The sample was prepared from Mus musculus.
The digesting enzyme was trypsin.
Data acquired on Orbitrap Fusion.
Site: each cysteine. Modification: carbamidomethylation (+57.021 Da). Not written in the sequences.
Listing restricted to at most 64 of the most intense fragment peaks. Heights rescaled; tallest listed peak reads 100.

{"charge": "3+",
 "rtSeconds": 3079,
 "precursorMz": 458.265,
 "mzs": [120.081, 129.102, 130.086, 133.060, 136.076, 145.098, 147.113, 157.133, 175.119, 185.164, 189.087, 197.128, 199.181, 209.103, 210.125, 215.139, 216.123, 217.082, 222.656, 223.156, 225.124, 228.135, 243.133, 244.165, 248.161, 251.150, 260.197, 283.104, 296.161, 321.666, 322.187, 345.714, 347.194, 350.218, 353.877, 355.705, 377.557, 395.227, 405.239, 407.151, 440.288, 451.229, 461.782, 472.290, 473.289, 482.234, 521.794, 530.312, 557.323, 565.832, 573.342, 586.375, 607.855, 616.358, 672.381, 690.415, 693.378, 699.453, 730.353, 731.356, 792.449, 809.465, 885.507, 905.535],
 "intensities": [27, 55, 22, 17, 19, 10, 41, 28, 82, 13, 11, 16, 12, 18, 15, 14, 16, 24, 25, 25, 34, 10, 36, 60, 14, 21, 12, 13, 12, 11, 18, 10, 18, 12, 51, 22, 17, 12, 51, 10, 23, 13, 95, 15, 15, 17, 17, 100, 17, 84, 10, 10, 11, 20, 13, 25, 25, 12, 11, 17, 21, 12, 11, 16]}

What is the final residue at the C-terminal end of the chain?
Arginine, i.e. R.

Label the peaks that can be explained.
[(175.119, "y1 +R"), (222.656, "y3²⁺ +LR"), (573.342, "y4 +E"), (355.705, "y5²⁺ +H"), (809.465, "y6 +V"), (405.239, "y6²⁺"), (461.782, "y7²⁺ +L"), (530.312, "y8²⁺ +H"), (353.877, "y8³⁺"), (565.832, "y9²⁺ +A"), (377.557, "y9³⁺"), (616.358, "y10²⁺ +T"), (243.133, "b2 +[Formyl]-IT"), (451.229, "b4 +AH"), (521.794, "b9²⁺"), (693.378, "y5-NH3"), (347.194, "y5-NH3²⁺"), (792.449, "y6-NH3"), (905.535, "y7-NH3"), (557.323, "y9-NH3²⁺"), (225.124, "b2-H2O"), (296.161, "b3-H2O"), (215.139, "a2"), (209.103, "int AH"), (223.156, "int HL-CO"), (251.150, "int HL"), (322.187, "int AHL"), (350.218, "int HLV")]

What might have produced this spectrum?
[Formyl]-ITAHLVHELRR (prob. 90%)